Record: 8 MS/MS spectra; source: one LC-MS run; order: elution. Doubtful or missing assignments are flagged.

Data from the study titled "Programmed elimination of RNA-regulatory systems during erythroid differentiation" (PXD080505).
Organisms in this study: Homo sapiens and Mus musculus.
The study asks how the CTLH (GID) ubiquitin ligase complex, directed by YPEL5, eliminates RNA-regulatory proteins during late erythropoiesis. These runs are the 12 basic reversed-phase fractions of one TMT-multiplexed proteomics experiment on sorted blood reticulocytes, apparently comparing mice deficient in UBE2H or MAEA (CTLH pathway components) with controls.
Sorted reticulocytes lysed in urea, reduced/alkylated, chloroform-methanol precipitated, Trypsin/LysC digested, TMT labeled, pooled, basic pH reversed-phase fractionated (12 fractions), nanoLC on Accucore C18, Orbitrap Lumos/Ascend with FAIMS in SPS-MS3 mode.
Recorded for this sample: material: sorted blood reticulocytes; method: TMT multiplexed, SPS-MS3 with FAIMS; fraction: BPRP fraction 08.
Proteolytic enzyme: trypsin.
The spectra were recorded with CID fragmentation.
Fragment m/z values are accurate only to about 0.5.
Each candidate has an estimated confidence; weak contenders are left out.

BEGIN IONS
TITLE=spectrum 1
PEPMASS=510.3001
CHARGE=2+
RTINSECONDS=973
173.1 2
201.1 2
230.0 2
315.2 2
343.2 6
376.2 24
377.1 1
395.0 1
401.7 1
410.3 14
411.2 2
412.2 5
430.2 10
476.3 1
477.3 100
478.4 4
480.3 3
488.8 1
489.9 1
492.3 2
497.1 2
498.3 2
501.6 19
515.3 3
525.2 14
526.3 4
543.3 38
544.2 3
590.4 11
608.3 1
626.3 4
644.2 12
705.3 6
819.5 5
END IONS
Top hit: SLNDITK(+229.16) (99%)
Error: -0.5 ppm | Matched intensity: 90% | Bond coverage: 5 of 6
Ions assigned: 173.1 is a2; 201.1 is b2; 315.2 is b3; 376.2 is y1; 377.1 is y1 13C; 410.3 is y5++; 412.2 is b4-H2O; 430.2 is b4; 477.3 is y2; 478.4 is y2 13C; 501.6 is parent-H2O++; 515.3 is a5; 525.2 is b5-H2O; 543.3 is b5; 544.2 is b5 13C; 590.4 is y3; 626.3 is b6-H2O; 644.2 is b6; 705.3 is y4; 819.5 is y5

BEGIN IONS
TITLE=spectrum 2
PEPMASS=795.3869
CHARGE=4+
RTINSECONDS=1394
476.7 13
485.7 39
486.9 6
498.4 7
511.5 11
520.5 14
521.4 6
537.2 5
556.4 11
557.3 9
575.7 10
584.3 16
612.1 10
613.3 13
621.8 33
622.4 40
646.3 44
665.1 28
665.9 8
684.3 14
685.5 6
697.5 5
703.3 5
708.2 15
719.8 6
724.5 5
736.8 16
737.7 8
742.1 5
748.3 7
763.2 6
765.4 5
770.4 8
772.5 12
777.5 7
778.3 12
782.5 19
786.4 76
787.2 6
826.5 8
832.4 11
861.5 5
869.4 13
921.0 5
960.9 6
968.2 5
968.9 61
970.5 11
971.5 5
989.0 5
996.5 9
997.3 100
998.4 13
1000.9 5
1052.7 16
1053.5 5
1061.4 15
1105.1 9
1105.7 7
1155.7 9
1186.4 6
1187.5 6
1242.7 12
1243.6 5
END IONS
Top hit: (+229.16)-LAAAQGQTSQGPTQDGGALETSPHEDEPR at M+1 (80%)
Ions assigned: 556.4 is b4; 621.8 is b11++; 646.3 is y18+++; 665.1 is y19+++; 684.3 is b5; 685.5 is b5 13C; 724.5 is b6-NH3; 736.8 is y21+++; 765.4 is y6-NH3; 770.4 is y22+++; 782.5 is y6; 832.4 is y24+++; 869.4 is y16++ or b7; 970.5 is b8; 971.5 is b8 13C; 997.3 is y19++; 1061.4 is y20++; 1242.7 is b11; 1243.6 is b11 13C

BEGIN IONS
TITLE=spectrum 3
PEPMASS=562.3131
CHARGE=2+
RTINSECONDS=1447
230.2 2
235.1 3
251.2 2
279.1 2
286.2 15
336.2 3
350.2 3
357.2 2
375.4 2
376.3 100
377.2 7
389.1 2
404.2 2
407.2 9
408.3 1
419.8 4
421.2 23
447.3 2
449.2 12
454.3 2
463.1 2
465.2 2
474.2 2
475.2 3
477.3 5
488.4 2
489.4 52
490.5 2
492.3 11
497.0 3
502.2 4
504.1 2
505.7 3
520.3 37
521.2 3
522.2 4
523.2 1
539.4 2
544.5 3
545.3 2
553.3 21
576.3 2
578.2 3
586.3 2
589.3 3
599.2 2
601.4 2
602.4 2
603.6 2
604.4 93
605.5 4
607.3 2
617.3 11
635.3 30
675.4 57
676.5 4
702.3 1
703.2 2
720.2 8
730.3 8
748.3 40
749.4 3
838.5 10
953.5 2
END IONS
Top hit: LGDYADLK(+229.16) (99%)
Error: -0.7 ppm | Matched intensity: 85% | Bond coverage: 6 of 7
Ions assigned: 286.2 is b3; 376.3 is y1; 377.2 is y1 13C; 419.8 is y5++; 421.2 is a4; 449.2 is b4; 477.3 is y6++; 489.4 is y2; 490.5 is y2 13C; 492.3 is a5; 502.2 is b5-H2O; 520.3 is b5; 521.2 is b5 13C; 553.3 is parent-H2O++; 604.4 is y3; 605.5 is y3 13C; 617.3 is b6-H2O; 635.3 is b6; 675.4 is y4; 676.5 is y4 13C; 730.3 is b7-H2O; 748.3 is b7; 749.4 is b7 13C; 838.5 is y5

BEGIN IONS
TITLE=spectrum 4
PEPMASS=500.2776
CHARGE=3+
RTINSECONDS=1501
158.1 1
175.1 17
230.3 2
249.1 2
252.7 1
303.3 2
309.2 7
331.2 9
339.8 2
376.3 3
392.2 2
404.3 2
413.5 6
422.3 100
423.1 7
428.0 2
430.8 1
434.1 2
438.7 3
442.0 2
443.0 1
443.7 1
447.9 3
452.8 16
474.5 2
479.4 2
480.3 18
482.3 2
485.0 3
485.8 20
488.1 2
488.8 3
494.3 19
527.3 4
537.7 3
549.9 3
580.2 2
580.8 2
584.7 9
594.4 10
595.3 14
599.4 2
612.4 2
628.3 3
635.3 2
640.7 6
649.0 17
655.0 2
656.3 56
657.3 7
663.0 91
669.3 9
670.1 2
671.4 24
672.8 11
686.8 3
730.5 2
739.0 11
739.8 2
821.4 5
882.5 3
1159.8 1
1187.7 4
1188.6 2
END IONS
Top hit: (+229.16)-TPVEPEVAIHR, carrying a sodium ion in place of a proton (+21.982 Da) at an undetermined site (90%)
Ions assigned: 175.1 is y1; 331.2 is b1; 422.3 is y7++; 452.8 is b6++; 494.3 is parent-H2O+++; 527.3 is b3; 537.7 is b8++; 584.7 is y10++; 594.4 is b9++; 595.3 is y5; 656.3 is b4; 657.3 is b4 13C; 663.0 is b10++; 1187.7 is b9; 1188.6 is b9 13C

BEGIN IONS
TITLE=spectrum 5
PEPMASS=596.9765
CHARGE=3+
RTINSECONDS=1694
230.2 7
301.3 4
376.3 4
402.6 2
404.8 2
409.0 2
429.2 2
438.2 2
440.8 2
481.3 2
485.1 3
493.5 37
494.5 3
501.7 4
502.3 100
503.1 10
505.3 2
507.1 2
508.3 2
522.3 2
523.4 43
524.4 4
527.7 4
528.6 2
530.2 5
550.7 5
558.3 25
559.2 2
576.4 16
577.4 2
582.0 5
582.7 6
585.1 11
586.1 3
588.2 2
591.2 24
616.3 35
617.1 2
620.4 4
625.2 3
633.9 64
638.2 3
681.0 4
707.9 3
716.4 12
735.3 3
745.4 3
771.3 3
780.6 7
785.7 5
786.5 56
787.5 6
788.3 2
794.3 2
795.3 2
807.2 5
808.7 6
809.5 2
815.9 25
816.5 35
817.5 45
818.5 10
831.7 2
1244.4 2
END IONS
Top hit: none found

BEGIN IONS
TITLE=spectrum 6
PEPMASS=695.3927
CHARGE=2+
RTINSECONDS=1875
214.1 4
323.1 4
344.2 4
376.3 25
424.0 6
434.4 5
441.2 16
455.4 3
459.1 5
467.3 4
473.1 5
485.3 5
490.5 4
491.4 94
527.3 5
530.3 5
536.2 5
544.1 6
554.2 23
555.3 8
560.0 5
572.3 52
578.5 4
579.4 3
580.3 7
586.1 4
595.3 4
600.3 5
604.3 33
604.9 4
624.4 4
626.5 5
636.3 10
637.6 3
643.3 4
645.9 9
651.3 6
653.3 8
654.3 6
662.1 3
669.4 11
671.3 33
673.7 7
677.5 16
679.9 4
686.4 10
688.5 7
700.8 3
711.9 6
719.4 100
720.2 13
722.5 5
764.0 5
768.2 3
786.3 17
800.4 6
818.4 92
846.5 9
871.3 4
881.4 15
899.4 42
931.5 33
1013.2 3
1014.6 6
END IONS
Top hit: VSGSQIVDIDK(+229.16) (99%)
Error: -0.4 ppm | Matched intensity: 74% | Bond coverage: 8 of 10
Ions assigned: 376.3 is y1; 441.2 is b5-H2O; 491.4 is y2; 530.3 is y7++; 554.2 is b6-H2O; 572.3 is b6; 604.3 is y3; 643.3 is a7; 645.9 is y10++; 653.3 is b7-H2O; 671.3 is b7; 686.4 is parent-H2O++; 719.4 is y4; 720.2 is y4 13C; 786.3 is b8; 800.4 is y5-H2O; 818.4 is y5; 881.4 is b9-H2O; 899.4 is b9; 931.5 is y6; 1014.6 is b10

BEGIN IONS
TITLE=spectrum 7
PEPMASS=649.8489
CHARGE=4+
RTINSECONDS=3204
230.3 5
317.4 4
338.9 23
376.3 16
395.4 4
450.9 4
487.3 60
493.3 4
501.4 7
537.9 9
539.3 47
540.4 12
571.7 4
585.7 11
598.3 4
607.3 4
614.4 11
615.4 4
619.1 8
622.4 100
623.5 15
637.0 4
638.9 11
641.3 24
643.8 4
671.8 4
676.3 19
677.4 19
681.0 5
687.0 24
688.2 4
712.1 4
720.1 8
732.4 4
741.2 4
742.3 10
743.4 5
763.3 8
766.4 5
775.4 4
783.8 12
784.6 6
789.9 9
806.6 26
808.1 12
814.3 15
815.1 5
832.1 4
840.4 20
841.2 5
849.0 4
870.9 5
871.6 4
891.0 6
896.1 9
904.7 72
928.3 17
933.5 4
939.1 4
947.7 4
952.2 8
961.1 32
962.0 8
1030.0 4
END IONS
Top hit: (+229.16)-ASLLQNESTNEQLQIHYK(+229.16) + a sodium ion in place of a proton (+21.982 Da) (site open) (90%)
Ions assigned: 338.9 is y3++; 376.3 is y1; 501.4 is b3; 539.3 is y2; 540.4 is y2 13C; 614.4 is b4; 615.4 is b4 13C; 676.3 is y3; 720.1 is b11++; 742.3 is b5; 743.4 is b5 13C; 763.3 is y10++; 783.8 is b12++; 806.6 is y11++; 840.4 is b13++; 870.9 is y12++; 904.7 is b14++; 928.3 is y13++; 961.1 is b15++

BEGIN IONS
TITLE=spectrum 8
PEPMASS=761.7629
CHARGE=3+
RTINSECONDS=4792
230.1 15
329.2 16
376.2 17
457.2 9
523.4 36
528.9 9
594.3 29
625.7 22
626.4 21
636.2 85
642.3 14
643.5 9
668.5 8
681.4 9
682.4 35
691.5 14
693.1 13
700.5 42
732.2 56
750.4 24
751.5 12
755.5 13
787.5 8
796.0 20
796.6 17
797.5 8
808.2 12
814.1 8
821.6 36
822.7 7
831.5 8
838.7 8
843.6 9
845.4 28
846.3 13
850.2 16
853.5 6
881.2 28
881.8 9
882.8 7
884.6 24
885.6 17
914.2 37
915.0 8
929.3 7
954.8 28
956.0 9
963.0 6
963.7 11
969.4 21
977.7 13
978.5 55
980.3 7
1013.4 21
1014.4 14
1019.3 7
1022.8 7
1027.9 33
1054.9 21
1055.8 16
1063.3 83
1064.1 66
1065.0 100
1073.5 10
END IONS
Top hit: unidentified